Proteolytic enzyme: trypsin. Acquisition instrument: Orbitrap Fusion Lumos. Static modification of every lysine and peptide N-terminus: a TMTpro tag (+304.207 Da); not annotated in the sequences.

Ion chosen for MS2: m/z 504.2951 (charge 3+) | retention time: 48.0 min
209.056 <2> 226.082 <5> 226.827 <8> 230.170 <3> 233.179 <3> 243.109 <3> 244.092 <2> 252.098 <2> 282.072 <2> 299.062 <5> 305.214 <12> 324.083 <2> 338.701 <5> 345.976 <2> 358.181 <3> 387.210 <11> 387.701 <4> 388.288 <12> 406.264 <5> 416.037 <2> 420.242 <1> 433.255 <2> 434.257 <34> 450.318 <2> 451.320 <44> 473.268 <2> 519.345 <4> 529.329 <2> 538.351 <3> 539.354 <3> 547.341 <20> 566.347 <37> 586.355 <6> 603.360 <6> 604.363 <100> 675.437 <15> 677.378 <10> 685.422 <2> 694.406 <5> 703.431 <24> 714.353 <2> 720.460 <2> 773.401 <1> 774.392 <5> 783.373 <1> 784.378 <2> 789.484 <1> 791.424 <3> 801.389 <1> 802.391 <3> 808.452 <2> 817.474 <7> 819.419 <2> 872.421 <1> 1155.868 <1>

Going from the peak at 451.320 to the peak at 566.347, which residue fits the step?
Gap of 115.027 observed, consistent with residue mass 115.027 for aspartate (D).

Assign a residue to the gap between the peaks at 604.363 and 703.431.
A difference of 99.068 is observed; it matches valine (V), residue mass 99.068.

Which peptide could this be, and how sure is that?
ELGVNQDK
Probability: 99%
Other possibilities: none

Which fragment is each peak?
m/z 451.320: y1
m/z 566.347: y2
m/z 694.406: y3
m/z 808.452: y4
m/z 434.257: b1
m/z 547.341: b2
m/z 604.363: b3
m/z 703.431: b4
m/z 817.474: b5
m/z 677.378: y3-NH3
m/z 338.701: y3-H2O++
m/z 791.424: y4-NH3
m/z 529.329: b2-H2O
m/z 586.355: b3-H2O
m/z 685.422: b4-H2O
m/z 406.264: a1
m/z 519.345: a2
m/z 675.437: a4
m/z 789.484: a5
m/z 243.109: NQ internal
m/z 244.092: QD internal
m/z 305.214: whole tag

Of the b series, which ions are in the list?
b1, b2, b3, b4 and b5.

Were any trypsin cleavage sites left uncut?
None were missed.